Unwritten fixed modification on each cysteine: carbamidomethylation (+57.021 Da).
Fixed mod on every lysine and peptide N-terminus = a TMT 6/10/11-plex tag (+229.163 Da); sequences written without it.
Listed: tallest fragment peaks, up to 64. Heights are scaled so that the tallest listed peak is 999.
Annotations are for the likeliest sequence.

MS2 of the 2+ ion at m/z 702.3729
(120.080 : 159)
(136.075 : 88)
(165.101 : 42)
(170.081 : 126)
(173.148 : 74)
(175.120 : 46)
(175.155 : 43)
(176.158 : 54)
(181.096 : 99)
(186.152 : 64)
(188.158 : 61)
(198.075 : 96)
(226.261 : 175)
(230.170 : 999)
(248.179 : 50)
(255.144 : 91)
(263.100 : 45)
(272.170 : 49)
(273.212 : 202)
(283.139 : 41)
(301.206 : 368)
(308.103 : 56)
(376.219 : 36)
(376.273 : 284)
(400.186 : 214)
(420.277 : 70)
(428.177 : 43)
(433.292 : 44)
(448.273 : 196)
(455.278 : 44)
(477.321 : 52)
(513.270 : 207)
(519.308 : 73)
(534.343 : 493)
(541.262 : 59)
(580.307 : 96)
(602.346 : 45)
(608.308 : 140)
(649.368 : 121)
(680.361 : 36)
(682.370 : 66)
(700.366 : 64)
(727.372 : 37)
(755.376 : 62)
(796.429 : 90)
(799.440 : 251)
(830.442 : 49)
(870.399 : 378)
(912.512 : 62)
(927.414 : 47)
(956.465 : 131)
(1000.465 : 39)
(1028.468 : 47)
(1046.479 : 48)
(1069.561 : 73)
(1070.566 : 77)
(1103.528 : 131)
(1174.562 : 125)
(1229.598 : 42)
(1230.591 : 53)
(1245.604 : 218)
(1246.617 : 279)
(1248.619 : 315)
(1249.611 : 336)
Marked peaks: Imm-F = 120.080, intact tag = 230.170, a1 = 273.212, b1 = 301.206, y1 = 376.273, a2 = 420.277, b2 = 448.273, y2 = 477.321, y3 = 534.343, a3 = 580.307, b3 = 608.308, y4 = 649.368, a4 = 727.372, b4 = 755.376, y5 = 796.429, b5 = 870.399, b6 = 927.414, y6 = 956.465, a7 = 1000.465, b7 = 1028.468, y7 = 1103.528
Proposed peptide: AFCFDGTK
Confidence: 99%
Molecular formula: C58[13C]8H100N12[15N]2O17S; Theoretical neutral mass: 1402.7321 Da; Precursor error: -0.6 ppm; Bond coverage: 7 of 7; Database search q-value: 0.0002; Protein match: tRNA (cytosine(72)-C(5))-methyltransferase NSUN6 (NSUN6, Q8TEA1); Species: Homo sapiens; Order not fixed by the main ion series: none

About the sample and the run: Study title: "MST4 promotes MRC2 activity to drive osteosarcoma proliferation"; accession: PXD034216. Species sampled: Homo sapiens. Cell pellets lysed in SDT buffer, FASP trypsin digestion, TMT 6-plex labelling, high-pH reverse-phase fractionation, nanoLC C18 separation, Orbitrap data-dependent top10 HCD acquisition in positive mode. Conditions of this sample: strain: SaOS-2; material: osteosarcoma cells; tmt mix: MST4 overexpression and empty vector control, three replicates each. The enzyme used for digestion was trypsin. The mass spectrometer used was Orbitrap Fusion, with HCD as the fragmentation method.